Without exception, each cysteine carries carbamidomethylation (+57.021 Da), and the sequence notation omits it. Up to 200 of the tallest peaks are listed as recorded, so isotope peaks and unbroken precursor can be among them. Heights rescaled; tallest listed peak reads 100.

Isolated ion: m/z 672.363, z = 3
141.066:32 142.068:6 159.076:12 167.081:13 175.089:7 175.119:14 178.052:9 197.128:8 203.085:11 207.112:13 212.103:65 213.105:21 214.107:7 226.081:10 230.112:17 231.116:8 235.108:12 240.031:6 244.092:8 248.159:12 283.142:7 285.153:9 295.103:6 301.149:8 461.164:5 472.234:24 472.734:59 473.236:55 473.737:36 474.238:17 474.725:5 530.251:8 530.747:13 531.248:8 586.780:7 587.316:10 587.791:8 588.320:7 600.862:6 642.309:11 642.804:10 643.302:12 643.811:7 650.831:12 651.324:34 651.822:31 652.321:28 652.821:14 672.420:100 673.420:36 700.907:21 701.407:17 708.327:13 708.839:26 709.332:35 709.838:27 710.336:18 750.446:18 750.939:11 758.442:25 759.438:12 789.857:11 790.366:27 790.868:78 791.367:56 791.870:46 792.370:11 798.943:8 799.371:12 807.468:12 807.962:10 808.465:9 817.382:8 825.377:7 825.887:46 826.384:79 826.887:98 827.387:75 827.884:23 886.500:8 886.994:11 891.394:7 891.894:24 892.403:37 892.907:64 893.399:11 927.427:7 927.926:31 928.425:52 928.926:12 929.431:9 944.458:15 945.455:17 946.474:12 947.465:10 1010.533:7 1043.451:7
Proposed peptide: ENSANVSLSNLKPGDKLTK (confidence 0.90)
PTMs: none | Calculated mass: 2014.0695 Da | Explained intensity: 8% | Bonds covered: 7 of 18 | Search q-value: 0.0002 | Source protein: TasA (BATR1942_10625, A0ABN3ZAA7) | Protein positions: 50-68 | Species: Bacillus atrophaeus | Measured neutral mass: 2014.067 Da | Order not shown by the fragments: E1-N2, S3-A4, S7-L8, S9-K12, P13-L17, T18-K19
Fragment assignments: 226.081 b2-H2O+ | 244.092 b2+ | 248.159 y2+ | 600.862 y11++ | 700.907 y13++ | 701.407 y13++ 13C | 750.446 y14++ | 758.442 y7+ | 798.943 y15-NH3++ | 807.468 y15++ | 807.962 y15++ 13C | 808.465 y15++ 13C2 | 886.500 y17++

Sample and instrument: Organism of origin: Bacillus atrophaeus ATCC 9372. Experimental condition: strain: ATCC 9372; material: spores; extract: SDS-PAGE single band, trypsin digest. The proteins had been digested by trypsin. Instrument: Q Exactive HF.